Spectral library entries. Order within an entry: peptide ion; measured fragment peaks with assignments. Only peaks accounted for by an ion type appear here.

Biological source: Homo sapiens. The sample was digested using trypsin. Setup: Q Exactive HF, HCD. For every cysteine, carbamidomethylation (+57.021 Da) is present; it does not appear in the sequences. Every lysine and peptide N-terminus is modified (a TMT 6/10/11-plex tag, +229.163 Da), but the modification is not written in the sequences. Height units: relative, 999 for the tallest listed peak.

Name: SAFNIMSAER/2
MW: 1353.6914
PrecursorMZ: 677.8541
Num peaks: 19
112.087 59 imm(R-17)
120.081 324 imm(F)
158.093 99 y1-17
175.119 387 y1
230.170 999 tag ion
289.207 69 a1
317.202 137 b1
375.199 38 y3
388.239 123 b2
462.231 44 y4
535.308 125 b3
593.271 41 y5
621.355 61 a4
649.351 473 b4
734.441 79 a5
762.435 171 b5
962.504 52 b7-18
967.466 39 y8
1038.507 46 y9
Confidence: firm